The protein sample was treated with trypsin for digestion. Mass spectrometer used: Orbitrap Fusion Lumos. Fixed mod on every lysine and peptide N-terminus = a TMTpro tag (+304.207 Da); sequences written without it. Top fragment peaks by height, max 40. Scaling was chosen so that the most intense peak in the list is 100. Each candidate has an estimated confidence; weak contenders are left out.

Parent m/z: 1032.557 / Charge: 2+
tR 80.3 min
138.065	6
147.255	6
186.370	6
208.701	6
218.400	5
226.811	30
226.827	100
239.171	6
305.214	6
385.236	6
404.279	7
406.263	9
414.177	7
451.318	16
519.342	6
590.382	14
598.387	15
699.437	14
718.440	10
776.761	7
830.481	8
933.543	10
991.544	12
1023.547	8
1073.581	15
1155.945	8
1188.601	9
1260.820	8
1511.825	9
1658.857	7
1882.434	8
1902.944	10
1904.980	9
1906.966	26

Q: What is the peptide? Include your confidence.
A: TLAQTGN[Deamidated]GWMTFK
Estimated confidence: almost certain
Could also be: none in contention

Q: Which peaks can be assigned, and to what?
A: 305.21 cleaved tag, 406.26 b_1, 451.32 y_1, 519.34 b_2, 590.38 b_3, 598.39 y_2, 699.44 y_3, 718.44 b_4, 830.48 y_4, 991.54 b_7, 1023.55 precursor-H2O 2+, 1073.58 y_6, 1188.60 y_7, 1658.86 y_12